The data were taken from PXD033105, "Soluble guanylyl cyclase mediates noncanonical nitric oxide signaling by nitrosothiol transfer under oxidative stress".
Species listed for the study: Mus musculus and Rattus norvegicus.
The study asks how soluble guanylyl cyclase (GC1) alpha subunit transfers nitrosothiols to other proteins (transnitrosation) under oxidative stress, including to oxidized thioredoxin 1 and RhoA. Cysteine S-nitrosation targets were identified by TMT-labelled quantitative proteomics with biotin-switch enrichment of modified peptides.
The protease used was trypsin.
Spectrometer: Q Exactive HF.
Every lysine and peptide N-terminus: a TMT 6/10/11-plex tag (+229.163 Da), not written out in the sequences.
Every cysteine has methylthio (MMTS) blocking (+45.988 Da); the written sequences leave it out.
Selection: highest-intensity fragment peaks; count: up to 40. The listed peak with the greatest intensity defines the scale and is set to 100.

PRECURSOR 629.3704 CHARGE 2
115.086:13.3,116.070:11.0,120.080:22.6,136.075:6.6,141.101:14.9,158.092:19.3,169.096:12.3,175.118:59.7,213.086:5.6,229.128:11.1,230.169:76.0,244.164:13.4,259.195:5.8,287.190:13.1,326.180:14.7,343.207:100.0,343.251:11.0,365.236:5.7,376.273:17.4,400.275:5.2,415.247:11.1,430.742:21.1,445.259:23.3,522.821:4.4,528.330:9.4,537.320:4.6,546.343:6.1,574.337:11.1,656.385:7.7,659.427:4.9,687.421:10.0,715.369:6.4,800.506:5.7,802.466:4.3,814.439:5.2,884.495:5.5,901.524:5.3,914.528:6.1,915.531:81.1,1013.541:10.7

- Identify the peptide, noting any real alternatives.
  GLSSILDPAR, 0.99

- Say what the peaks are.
  y1 = 175.118; y3 = 343.207; b1 = 287.190; b2 = 400.275; b4 = 574.337; b5 = 687.421; b6 = 800.506; b7 = 915.531; y1-17 = 158.092; y2-17 = 229.128; y3-17 = 326.180; a1 = 259.195; a4 = 546.343; a5 = 659.427; internal-PA-28 = 141.101; internal-PA = 169.096; internal-DP = 213.086; whole tag = 230.169

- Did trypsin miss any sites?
  No missed cleavages.

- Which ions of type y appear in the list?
  y1 and y3.